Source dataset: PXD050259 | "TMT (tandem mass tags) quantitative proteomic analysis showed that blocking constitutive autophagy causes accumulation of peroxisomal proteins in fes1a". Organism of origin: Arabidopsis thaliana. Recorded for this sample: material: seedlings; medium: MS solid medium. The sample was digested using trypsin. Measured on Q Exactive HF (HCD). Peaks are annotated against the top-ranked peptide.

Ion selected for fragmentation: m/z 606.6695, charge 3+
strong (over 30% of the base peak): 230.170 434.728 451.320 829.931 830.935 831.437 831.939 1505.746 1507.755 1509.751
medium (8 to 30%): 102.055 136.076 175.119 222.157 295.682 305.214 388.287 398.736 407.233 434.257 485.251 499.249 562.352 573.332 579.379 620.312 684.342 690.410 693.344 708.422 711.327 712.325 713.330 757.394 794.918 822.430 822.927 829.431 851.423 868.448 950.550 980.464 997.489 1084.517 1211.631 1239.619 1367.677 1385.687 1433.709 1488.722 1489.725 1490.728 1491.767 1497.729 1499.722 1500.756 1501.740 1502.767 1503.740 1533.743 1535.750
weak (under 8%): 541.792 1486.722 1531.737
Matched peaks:
m/z 451.320: y1
m/z 579.379: y2
m/z 708.422: y3
m/z 950.550: y5
m/z 434.257: b1
m/z 295.682: b2^2+
m/z 868.448: b4
m/z 434.728: b4^2+
m/z 997.489: b5
m/z 499.249: b5^2+
m/z 1239.619: b7
m/z 620.312: b7^2+
m/z 1367.677: b8
m/z 684.342: b8^2+
m/z 690.410: y3-H2O
m/z 573.332: b2-NH3
m/z 851.423: b4-NH3
m/z 980.464: b5-NH3
m/z 102.055: imm E
m/z 136.076: imm Y
m/z 305.214: cleaved tag
Likeliest peptide: (tmtpro)-ERYDEIEQK(tmtpro)
Posterior probability: 0.99
Precursor mass error: +2.8 ppm; Matched intensity: 37%; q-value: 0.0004; Neutral mass: 1816.987 Da; Order not fixed by the main ion series: Y3-D4